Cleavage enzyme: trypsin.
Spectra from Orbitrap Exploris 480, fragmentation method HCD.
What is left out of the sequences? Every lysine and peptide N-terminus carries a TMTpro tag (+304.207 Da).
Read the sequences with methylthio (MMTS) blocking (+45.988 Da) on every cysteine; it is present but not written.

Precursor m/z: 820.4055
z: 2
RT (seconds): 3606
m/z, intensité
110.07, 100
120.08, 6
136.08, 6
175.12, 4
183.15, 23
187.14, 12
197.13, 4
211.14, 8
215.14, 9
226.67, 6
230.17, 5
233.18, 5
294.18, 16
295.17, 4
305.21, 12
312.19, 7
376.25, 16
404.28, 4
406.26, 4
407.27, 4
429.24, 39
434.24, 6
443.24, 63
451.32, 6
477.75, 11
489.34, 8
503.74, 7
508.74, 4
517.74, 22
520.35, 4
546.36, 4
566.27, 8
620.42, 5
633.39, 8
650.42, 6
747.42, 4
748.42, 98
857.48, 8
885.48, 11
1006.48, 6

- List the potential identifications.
  ALGSDHCPITLY
Reliability: firm, 99%

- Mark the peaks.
  110.07  H immonium
136.08  Y immonium
183.15  int PI-CO
187.14  int IT-CO
197.13  int IT-H2O
211.14  int PI
215.14  int IT
294.18  int PIT-H2O
295.17  y2
305.21  whole tag
312.19  int PIT
376.25  b1
434.24  b6-H2O^2
443.24  b6^2
489.34  b2
508.74  b7-H2O^2
517.74  b7^2
546.36  b3
566.27  b8^2
633.39  b4
748.42  b5
857.48  a6
885.48  b6

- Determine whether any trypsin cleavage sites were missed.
  The peptide contains none.

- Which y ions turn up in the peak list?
  y2.

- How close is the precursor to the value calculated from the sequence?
  That is an error of -6.5 ppm, since the calculated m/z is 820.4108.

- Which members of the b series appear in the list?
  b1, b2, b3, b4, b5, b6, b7 and b8.